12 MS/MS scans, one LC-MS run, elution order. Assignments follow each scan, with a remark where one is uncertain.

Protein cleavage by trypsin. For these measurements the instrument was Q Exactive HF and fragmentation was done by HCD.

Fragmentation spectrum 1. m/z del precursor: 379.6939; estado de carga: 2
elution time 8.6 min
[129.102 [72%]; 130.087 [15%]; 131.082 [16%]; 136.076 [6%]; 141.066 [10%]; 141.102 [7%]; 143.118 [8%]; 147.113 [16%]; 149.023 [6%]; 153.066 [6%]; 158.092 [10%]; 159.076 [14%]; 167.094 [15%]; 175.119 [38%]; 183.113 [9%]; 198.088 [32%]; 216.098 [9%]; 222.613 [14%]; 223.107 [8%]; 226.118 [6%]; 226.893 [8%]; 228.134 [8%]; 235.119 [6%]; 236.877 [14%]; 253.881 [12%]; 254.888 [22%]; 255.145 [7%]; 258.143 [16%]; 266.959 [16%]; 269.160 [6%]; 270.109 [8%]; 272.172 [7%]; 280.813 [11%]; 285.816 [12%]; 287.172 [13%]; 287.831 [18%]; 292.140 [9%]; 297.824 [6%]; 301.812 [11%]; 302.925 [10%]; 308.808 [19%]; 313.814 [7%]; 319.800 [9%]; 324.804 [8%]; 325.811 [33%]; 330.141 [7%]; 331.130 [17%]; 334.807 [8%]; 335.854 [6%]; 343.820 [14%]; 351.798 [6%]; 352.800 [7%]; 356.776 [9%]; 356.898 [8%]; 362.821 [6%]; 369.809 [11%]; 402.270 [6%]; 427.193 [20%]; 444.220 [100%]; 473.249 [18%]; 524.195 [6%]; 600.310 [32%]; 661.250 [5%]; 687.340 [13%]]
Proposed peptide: ASGVPD[Carbamidomethyl]R - 70%
Precursor neutral mass: 757.373 Da
Explained peaks:
175.119 → y1 +R
444.220 → y3 +PD[Carbamidomethyl]
600.310 → y5 +GV
687.340 → y6 +S
159.076 → b2 +AS
216.098 → b3 +G
158.092 → y1-NH3
330.141 → y2-NH3
427.193 → y3-NH3
141.066 → b2-H2O
198.088 → b3-H2O
131.082 → a2

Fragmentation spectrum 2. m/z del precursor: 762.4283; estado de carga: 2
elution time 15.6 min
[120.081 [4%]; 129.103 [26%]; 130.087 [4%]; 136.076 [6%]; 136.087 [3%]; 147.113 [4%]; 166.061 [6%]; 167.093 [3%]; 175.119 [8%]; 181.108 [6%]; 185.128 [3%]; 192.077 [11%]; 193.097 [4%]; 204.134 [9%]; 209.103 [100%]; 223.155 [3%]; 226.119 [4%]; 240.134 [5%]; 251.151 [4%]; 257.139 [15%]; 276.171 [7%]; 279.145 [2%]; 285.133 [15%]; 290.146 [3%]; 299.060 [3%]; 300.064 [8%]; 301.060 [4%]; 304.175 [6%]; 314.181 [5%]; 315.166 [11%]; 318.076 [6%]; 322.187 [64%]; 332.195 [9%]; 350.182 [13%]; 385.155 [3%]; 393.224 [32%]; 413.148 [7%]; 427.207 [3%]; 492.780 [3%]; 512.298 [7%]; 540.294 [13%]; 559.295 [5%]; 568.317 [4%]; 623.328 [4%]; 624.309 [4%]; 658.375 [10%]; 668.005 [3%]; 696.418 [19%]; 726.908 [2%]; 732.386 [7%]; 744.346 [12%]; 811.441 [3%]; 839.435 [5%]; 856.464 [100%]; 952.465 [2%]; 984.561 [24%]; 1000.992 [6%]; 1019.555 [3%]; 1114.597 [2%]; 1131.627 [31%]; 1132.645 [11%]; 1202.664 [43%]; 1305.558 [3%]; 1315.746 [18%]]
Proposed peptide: no reliable match
Precursor neutral mass: 1522.842 Da

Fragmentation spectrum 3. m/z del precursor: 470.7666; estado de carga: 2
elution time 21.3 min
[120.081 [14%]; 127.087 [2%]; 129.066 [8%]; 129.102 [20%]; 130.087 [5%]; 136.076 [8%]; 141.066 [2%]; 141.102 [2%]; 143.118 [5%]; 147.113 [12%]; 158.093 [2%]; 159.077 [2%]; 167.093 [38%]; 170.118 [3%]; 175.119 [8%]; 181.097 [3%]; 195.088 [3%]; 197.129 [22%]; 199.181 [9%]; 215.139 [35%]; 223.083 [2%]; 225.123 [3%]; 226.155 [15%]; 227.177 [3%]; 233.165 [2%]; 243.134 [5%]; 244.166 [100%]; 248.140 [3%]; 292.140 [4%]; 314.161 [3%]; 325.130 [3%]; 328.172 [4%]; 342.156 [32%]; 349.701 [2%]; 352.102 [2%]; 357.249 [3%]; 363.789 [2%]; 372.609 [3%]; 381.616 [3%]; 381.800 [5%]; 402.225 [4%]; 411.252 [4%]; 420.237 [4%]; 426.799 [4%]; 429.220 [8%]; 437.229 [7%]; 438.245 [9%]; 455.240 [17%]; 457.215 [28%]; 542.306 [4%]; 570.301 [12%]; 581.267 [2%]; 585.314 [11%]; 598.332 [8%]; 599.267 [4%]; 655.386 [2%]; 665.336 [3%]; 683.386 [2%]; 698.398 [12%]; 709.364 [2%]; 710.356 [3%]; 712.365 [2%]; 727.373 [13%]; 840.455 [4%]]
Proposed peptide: EILFH[Carbamidomethyl]PK - 90%
Modifications: carbamidomethylation on H5; Bonds covered: 5 of 6; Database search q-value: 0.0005; Precursor neutral mass: 939.519 Da
Explained peaks:
147.113 → y1 +K
244.166 → y2 +P
438.245 → y3 +H[Carbamidomethyl]
585.314 → y4 +F
698.398 → y5 +L
349.701 → y5^2
243.134 → b2 +EI
129.102 → y1-H2O
130.087 → y1-NH3
226.155 → y2-H2O
420.237 → y3-H2O
225.123 → b2-H2O
215.139 → a2
455.240 → internal LFH[Carbamidomethyl]
120.081 → immonium F

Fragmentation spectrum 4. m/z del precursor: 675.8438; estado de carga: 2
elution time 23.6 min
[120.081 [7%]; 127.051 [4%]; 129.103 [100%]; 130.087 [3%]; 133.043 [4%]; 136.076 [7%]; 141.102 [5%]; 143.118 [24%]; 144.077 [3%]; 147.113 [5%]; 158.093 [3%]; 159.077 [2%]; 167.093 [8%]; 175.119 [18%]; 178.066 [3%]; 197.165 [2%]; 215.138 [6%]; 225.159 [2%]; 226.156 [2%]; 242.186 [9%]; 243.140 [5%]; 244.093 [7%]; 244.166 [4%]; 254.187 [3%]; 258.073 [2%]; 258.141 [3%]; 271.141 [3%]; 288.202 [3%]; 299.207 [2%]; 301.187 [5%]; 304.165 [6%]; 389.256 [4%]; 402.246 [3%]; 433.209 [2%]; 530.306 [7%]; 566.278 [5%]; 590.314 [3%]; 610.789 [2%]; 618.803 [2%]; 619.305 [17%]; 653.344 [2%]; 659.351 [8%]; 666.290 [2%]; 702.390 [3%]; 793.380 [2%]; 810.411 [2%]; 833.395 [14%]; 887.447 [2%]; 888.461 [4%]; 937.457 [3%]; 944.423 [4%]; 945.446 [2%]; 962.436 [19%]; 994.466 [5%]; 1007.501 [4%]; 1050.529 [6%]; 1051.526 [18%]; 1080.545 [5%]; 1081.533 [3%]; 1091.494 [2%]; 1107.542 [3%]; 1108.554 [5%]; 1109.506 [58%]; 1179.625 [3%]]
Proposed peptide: [Carbamidomethyl]-NVNGVNYASVTR - 40%
Precursor neutral mass: 1349.673 Da
Explained peaks:
175.119 → y1 +R
810.411 → y7
1080.545 → y10 +NGV
590.314 → y11^2 +V
271.141 → b2 +[Carbamidomethyl]-NV
158.093 → y1-NH3
793.380 → y7-NH3
144.077 → a1
136.076 → immonium Y

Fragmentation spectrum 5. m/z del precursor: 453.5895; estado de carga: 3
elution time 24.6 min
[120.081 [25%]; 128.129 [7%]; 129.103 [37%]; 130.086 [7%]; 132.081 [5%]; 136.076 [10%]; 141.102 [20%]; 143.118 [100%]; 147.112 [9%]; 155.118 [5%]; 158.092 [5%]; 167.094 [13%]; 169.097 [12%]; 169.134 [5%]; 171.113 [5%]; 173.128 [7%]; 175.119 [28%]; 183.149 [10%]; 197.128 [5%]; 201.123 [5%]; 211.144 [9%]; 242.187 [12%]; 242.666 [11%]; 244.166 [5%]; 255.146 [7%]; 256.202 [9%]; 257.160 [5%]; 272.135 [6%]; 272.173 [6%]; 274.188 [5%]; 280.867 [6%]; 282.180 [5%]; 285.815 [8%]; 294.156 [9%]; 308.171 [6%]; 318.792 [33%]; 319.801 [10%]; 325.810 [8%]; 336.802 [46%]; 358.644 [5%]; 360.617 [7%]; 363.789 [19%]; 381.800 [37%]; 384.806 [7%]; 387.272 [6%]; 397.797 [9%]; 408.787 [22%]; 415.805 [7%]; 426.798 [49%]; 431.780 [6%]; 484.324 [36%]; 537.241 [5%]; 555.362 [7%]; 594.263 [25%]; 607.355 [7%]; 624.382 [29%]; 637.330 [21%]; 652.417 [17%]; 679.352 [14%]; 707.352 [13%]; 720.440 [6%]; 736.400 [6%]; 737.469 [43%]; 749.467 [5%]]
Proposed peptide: VH[Carbamidomethyl]NEGLPAPIVR - 40%; [Carbamidomethyl]-VHNEGLPAPIVR - 35%
Precursor neutral mass: 1357.747 Da
Explained peaks (first sequence):
175.119 → y1 +R
274.188 → y2 +V
387.272 → y3 +I
484.324 → y4 +P
242.666 → y4^2
555.362 → y5 +A
652.417 → y6 +P
294.156 → b2 +VH[Carbamidomethyl]
537.241 → b4 +NE
594.263 → b5 +G
707.352 → b6 +L
158.092 → y1-NH3
257.160 → y2-NH3
679.352 → a6

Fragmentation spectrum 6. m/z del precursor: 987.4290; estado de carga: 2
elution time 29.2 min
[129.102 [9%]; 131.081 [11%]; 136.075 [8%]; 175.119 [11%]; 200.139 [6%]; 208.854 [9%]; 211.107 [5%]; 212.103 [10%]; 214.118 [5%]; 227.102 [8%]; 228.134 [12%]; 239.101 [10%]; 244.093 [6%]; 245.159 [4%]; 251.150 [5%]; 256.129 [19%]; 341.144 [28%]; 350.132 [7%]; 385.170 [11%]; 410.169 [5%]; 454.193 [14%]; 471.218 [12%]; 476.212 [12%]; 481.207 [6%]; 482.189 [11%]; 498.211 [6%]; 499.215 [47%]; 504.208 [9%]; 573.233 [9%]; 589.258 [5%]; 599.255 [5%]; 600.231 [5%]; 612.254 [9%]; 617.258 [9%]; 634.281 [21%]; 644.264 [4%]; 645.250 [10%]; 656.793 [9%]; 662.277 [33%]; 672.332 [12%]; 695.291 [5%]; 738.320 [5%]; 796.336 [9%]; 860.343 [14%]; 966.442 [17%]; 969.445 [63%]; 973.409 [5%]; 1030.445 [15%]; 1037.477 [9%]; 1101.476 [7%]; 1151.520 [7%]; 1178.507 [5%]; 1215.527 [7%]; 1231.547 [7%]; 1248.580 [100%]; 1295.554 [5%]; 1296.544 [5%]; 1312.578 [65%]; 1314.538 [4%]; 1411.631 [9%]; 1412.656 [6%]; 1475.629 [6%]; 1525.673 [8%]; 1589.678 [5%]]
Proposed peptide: [Carbamidomethyl]-TPENYPNAGLTM[Oxidation]NYC[Carbamidomethyl]R - 50%
Precursor neutral mass: 1972.843 Da
Explained peaks:
175.119 → y1 +R
498.211 → y3 +YC[Carbamidomethyl]
612.254 → y4 +N
860.343 → y6 +TM[Oxidation]
973.409 → y7 +L
1030.445 → y8 +G
1101.476 → y9 +A
1215.527 → y10 +N
1312.578 → y11 +P
656.793 → y11^2
1475.629 → y12 +Y
738.320 → y12^2
1589.678 → y13 +N
256.129 → b2 +[Carbamidomethyl]-TP
385.170 → b3 +E
499.215 → b4 +N
662.277 → b5 +Y
695.291 → y5-CH4SO
796.336 → y6-CH4SO
966.442 → y8-CH4SO
1037.477 → y9-CH4SO
1151.520 → y10-CH4SO
599.255 → y10-H2O^2
1248.580 → y11-CH4SO
1295.554 → y11-NH3
1411.631 → y12-CH4SO
1525.673 → y13-CH4SO
481.207 → b4-H2O
482.189 → b4-NH3
644.264 → b5-H2O
645.250 → b5-NH3
131.081 → a1
228.134 → a2
471.218 → a4
634.281 → a5
212.103 → internal PN
227.102 → internal PE
244.093 → internal EN
341.144 → internal PEN
504.208 → internal PENY
136.075 → immonium Y

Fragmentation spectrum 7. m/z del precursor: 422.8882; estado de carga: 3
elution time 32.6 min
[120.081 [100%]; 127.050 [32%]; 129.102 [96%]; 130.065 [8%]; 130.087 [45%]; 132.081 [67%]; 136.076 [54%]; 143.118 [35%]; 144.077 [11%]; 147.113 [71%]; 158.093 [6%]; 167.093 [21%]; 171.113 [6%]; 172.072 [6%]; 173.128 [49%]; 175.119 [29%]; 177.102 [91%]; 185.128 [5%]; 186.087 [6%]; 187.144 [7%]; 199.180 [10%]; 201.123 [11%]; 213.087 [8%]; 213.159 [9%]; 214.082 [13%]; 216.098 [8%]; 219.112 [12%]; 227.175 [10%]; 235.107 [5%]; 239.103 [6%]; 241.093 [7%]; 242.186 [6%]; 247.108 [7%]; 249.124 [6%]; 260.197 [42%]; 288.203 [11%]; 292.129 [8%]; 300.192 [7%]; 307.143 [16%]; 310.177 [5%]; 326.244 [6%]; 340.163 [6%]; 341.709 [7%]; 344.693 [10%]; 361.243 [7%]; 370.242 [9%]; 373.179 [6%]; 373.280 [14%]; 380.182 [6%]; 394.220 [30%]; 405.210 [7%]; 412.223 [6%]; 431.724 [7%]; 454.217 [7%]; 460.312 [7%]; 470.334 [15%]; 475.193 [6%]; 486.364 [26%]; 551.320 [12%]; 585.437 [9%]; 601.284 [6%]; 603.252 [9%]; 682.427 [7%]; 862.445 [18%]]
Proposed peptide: [Carbamidomethyl]-FSISSHYQLK - 70%
Precursor neutral mass: 1265.643 Da
Explained peaks:
147.113 → y1 +K
260.197 → y2 +L
551.320 → y4 +YQ
344.693 → y5^2 +H
862.445 → y7 +SS
431.724 → y7^2
292.129 → b2 +[Carbamidomethyl]-FS
405.210 → b3 +I
129.102 → y1-H2O
130.087 → y1-NH3
242.186 → y2-H2O
370.242 → y3-H2O
177.102 → a1
475.193 → internal SSHY
120.081 → immonium F
136.076 → immonium Y

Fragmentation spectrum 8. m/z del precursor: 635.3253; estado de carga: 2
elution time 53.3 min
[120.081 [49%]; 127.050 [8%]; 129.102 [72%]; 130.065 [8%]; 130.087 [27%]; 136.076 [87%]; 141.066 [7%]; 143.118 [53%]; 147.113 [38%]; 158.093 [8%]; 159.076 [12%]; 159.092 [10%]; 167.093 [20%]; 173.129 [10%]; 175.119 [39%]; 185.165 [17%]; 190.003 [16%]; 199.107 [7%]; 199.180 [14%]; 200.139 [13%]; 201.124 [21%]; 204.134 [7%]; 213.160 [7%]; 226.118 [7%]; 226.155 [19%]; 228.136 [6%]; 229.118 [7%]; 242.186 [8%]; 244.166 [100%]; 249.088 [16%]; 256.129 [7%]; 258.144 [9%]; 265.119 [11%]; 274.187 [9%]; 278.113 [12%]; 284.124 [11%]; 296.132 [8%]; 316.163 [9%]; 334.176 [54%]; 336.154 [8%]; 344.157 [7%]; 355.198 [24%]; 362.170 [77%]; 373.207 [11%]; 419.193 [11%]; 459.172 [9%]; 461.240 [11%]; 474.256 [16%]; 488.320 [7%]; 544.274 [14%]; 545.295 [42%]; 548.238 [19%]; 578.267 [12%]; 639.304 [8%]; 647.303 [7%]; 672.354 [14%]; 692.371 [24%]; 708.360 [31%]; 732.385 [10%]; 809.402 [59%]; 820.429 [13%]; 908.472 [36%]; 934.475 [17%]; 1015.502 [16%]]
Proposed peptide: [Formyl]-YGLVTYATEPK - 90%
Modifications: formylation on the N-terminus; Bonds covered: 9 of 10; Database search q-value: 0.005; Precursor neutral mass: 1268.636 Da
Explained peaks:
147.113 → y1 +K
244.166 → y2 +P
373.207 → y3 +E
474.256 → y4 +T
545.295 → y5 +A
708.360 → y6 +Y
809.402 → y7 +T
908.472 → y8 +V
249.088 → b2 +[Formyl]-YG
362.170 → b3 +L
461.240 → b4 +V
129.102 → y1-H2O
130.087 → y1-NH3
226.155 → y2-H2O
355.198 → y3-H2O
344.157 → b3-H2O
544.274 → b5-H2O
334.176 → a3
173.129 → internal VT-CO
185.165 → internal LV-CO
201.124 → internal VT
213.160 → internal LV
265.119 → internal TY
336.154 → internal TYA
136.076 → immonium Y

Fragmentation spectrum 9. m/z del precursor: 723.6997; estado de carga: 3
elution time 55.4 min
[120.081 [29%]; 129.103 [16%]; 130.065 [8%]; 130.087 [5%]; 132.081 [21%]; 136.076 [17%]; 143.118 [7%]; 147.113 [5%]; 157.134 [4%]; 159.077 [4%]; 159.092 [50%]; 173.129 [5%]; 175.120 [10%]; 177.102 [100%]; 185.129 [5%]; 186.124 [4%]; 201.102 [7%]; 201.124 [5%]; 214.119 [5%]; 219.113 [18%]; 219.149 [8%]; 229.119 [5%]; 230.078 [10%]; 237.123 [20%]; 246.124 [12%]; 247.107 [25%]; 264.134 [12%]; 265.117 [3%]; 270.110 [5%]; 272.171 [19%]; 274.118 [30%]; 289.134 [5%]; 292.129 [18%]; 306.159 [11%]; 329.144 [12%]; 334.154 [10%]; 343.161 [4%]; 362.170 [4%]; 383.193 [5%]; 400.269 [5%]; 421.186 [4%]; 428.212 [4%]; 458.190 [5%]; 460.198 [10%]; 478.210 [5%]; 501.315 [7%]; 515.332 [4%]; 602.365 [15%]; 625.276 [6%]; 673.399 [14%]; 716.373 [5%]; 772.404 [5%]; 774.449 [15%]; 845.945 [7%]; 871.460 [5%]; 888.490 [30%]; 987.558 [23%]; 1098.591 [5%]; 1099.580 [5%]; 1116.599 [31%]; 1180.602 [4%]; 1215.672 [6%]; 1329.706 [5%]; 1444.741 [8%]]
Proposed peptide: [Carbamidomethyl]-FSWFVDDVEVNTATTKPR - 40%
Precursor neutral mass: 2168.077 Da
Explained peaks:
175.120 → y1 +R
272.171 → y2 +P
400.269 → y3 +K
501.315 → y4 +T
602.365 → y5 +T
673.399 → y6 +A
774.449 → y7 +T
888.490 → y8 +N
987.558 → y9 +V
1116.599 → y10 +E
1215.672 → y11 +V
292.129 → b2 +[Carbamidomethyl]-FS
478.210 → b3 +W
625.276 → b4 +F
871.460 → y8-NH3
1098.591 → y10-H2O
1099.580 → y10-NH3
274.118 → b2-H2O
460.198 → b3-H2O
177.102 → a1
264.134 → a2
186.124 → internal VN-CO
201.124 → internal VE-CO
214.119 → internal VN
229.119 → internal VE
306.159 → internal WF-CO
334.154 → internal WF
343.161 → internal EVN
362.170 → internal FVD
421.186 → internal SWF
120.081 → immonium F
159.092 → immonium W

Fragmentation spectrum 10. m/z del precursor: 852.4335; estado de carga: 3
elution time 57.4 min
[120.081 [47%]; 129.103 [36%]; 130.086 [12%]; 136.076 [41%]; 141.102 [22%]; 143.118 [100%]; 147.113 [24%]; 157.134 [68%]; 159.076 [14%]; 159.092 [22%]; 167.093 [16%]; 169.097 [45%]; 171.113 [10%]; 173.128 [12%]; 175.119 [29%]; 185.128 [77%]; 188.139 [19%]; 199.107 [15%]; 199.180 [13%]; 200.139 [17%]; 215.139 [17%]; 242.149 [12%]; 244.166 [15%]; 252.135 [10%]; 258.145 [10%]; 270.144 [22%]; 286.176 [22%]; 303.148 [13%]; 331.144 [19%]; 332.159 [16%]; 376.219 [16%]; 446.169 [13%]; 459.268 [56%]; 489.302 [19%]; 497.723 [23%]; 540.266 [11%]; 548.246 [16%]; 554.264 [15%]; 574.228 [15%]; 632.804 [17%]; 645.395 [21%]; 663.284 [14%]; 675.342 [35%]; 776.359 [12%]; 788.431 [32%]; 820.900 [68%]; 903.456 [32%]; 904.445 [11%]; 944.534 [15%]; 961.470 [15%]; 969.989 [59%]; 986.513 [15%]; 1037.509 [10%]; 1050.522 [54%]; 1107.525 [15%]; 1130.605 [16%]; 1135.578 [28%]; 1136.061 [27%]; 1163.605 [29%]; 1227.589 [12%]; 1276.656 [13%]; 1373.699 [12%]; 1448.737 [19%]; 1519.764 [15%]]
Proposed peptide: AITPAYPANHAD[Carbamidomethyl]IIFDITDGNLR - 70%
Precursor neutral mass: 2554.279 Da
Explained peaks:
175.119 → y1 +R
459.268 → y4 +GNL
675.342 → y6 +TD
788.431 → y7 +I
903.456 → y8 +D
1050.522 → y9 +F
1163.605 → y10 +I
1448.737 → y12 +D[Carbamidomethyl]I
1519.764 → y13 +A
969.989 → y17^2
185.128 → b2 +AI
286.176 → b3 +T
961.470 → y17-NH3^2
157.134 → a2
141.102 → internal PA-CO
169.097 → internal PA
171.113 → internal TP-CO
199.107 → internal TP
215.139 → internal IT
252.135 → internal TPA-H2O
270.144 → internal TPA
332.159 → internal PAY
663.284 → internal PANHAD[Carbamidomethyl]
120.081 → immonium F
136.076 → immonium Y

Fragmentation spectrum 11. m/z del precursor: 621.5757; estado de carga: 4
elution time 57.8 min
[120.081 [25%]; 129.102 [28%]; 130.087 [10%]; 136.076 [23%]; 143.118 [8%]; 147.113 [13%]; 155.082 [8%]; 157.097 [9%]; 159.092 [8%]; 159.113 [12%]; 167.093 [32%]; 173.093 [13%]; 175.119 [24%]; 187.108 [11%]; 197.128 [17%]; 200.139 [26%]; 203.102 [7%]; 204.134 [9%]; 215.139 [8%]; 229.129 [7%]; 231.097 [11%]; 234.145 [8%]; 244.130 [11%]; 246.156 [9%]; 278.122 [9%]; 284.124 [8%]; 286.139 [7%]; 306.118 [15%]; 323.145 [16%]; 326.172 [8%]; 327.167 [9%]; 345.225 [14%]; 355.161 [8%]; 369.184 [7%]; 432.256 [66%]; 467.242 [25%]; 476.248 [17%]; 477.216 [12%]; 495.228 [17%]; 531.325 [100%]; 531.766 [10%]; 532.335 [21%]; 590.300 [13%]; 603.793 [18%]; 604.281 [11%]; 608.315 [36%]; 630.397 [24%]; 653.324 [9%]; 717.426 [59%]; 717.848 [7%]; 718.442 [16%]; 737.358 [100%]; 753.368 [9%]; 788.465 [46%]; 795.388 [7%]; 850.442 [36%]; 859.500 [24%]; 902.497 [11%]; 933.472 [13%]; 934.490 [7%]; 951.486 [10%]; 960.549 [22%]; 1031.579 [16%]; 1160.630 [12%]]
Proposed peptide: H[Carbamidomethyl]QATLELTESGVEATAASVVSVAR - 45%; [Carbamidomethyl]-HQATLELTESGVEATAASVVSVAR - 30%
Precursor neutral mass: 2482.274 Da
Explained peaks (first sequence):
175.119 → y1 +R
246.156 → y2 +A
345.225 → y3 +V
432.256 → y4 +S
531.325 → y5 +V
630.397 → y6 +V
717.426 → y7 +S
788.465 → y8 +A
859.500 → y9 +A
960.549 → y10 +T
1031.579 → y11 +A
1160.630 → y12 +E
323.145 → b2 +H[Carbamidomethyl]Q
495.228 → b4 +AT
608.315 → b5 +L
737.358 → b6 +E
369.184 → b6^2
850.442 → b7 +L
951.486 → b8 +T
476.248 → b8^2
229.129 → y2-NH3
306.118 → b2-NH3
477.216 → b4-H2O
590.300 → b5-H2O
933.472 → b8-H2O
467.242 → b8-H2O^2
531.766 → b9-H2O^2
603.793 → b11-H2O^2
604.281 → b11-NH3^2
653.324 → b12-H2O^2
717.848 → b13-H2O^2
753.368 → b14-H2O^2
167.093 → a1
129.102 → internal GV-CO
155.082 → internal AT-H2O
157.097 → internal GV
159.113 → internal SV-CO
173.093 → internal AT
187.108 → internal SV
197.128 → internal TL-H2O
203.102 → internal TE-CO
215.139 → internal TL
231.097 → internal TE
244.130 → internal SGV
286.139 → internal GVE

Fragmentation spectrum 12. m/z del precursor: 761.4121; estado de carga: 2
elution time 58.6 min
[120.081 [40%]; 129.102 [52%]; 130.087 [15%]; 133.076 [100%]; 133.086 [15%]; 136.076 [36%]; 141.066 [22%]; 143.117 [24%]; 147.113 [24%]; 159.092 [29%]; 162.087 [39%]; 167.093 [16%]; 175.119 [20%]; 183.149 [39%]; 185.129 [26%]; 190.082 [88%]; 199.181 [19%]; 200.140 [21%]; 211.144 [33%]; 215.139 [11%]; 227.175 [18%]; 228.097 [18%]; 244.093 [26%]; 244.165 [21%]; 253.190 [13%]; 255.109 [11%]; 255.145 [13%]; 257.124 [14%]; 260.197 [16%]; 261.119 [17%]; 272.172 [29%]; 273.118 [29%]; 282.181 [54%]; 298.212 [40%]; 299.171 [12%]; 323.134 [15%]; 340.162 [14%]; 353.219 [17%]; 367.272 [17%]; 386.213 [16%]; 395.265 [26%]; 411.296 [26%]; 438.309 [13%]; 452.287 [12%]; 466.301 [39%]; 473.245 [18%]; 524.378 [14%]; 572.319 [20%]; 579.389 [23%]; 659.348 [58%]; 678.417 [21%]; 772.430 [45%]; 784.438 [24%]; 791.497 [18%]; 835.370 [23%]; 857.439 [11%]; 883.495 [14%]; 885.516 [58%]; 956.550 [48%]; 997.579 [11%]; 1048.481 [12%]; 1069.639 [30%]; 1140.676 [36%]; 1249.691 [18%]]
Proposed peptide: [Carbamidomethyl]-SQGNTWLTAFVLK - 35%
Precursor neutral mass: 1520.810 Da
Explained peaks:
147.113 → y1 +K
260.197 → y2 +L
678.417 → y6
791.497 → y7 +L
1249.691 → y11
273.118 → b2 +[Carbamidomethyl]-SQ
129.102 → y1-H2O
130.087 → y1-NH3
255.109 → b2-H2O
120.081 → immonium F
159.092 → immonium W